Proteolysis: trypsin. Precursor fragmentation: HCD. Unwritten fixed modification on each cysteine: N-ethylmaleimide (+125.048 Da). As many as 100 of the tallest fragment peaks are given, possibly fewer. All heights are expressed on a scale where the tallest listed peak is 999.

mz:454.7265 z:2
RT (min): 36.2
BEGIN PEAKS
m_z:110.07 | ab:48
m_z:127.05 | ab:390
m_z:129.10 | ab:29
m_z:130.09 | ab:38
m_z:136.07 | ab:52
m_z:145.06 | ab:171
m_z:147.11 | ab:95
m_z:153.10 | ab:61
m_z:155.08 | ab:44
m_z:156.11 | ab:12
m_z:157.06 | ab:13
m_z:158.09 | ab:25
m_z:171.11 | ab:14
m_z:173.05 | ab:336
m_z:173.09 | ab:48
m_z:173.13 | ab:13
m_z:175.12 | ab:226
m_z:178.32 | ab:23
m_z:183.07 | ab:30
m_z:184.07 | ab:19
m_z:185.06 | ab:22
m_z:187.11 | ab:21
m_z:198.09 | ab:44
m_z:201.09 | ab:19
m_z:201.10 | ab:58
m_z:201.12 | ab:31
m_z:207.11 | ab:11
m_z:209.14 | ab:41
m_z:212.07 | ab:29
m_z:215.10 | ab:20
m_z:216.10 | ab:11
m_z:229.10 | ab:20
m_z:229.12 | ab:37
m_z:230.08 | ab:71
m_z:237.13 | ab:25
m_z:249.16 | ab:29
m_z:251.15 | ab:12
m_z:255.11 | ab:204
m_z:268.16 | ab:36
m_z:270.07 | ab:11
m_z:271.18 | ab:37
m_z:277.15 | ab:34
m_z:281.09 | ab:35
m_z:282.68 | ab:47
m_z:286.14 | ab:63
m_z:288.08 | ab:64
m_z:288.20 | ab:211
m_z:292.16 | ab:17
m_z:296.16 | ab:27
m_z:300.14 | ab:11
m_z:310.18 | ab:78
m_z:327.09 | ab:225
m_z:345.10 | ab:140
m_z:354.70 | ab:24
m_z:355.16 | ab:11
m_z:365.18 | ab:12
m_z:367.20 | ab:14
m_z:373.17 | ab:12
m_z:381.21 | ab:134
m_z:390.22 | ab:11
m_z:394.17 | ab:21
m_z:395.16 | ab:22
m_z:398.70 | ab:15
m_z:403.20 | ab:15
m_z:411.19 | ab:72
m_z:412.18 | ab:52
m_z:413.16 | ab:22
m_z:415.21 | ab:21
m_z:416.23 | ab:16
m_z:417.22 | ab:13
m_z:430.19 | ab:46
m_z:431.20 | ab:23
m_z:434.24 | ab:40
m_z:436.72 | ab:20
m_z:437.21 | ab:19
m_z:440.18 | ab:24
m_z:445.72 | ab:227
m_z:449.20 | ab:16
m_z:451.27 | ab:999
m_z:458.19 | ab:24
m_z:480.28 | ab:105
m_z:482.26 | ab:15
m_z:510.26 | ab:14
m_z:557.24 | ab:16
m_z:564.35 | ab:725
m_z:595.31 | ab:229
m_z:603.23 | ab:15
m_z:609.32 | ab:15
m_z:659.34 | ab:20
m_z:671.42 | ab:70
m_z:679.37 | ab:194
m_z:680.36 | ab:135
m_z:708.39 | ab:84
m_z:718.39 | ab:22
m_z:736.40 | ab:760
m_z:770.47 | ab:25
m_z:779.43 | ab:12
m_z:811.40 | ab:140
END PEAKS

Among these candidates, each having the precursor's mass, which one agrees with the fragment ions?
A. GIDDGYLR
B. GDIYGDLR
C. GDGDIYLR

Choice C, GDGDIYLR.

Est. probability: 99%
Peak labels: 175.12 y1, 288.20 y2, 451.27 y3, 564.35 y4, 282.68 y4^2+, 679.37 y5, 736.40 y6, 173.05 b2, 230.08 b3, 345.10 b4, 458.19 b5, 158.09 y1-NH3, 271.18 y2-NH3, 434.24 y3-NH3, 718.39 y6-H2O, 212.07 b3-H2O, 327.09 b4-H2O, 440.18 b5-H2O, 603.23 b6-H2O, 145.06 a2, 430.19 a5, 445.72 prec-H2O^2+, 201.12 int DI-CO, 229.12 int DI, 249.16 int IY-CO, 277.15 int IY, 286.14 int GDI, 288.08 int DGD, 449.20 int GDIY, 136.07 immonium Y
Likely interfering peptide: EAIDVAYK [z=2] - 147.11 y1, 201.09 b2, 310.18 y2, 381.21 y3, 480.28 y4, 595.31 y5, 708.39 y6, 779.43 y7